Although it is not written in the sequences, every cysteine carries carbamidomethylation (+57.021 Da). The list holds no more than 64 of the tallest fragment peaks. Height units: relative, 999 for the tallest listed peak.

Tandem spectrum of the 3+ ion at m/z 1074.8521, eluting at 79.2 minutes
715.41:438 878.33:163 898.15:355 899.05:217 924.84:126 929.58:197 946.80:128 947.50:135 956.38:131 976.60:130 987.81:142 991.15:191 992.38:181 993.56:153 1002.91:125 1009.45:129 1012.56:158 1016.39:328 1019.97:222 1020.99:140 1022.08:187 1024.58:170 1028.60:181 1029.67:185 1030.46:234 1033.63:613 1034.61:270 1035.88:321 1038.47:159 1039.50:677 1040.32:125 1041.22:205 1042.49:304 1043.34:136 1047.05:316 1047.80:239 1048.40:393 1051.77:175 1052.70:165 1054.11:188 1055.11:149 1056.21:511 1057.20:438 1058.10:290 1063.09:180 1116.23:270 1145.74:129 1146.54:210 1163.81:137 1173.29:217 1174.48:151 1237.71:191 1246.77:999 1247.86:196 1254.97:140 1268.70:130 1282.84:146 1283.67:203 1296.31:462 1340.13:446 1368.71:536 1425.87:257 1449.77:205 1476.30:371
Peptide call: GTLTDGSVFDSSYDRGDPFEFTLGNGQVIK
Match confidence: 0.90
Theoretical neutral mass: 3221.5153 Da; Precursor error: +5.9 ppm; Intensity explained: 29%; Backbone bonds with an ion: 11 of 29; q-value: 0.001; Observed mass: 3221.534 Da; Specificity: one end was not made by the enzyme
Ions assigned: y7 = 715.41, b9 = 878.33, y9 = 929.58, b19 2+ = 1009.45, y18 2+ = 1028.60, y29 3+ = 1056.21, y21 2+ = 1173.29, y22 2+ = 1246.77, y23 2+ = 1296.31, b25 2+ or y24 2+ = 1340.13, y26 2+ = 1425.87, y13 = 1449.77, y27 2+ = 1476.30

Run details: Proteins were proteolysed with trypsin. How were the ions fragmented? By CID. Fragment tolerance: 0.5 m/z.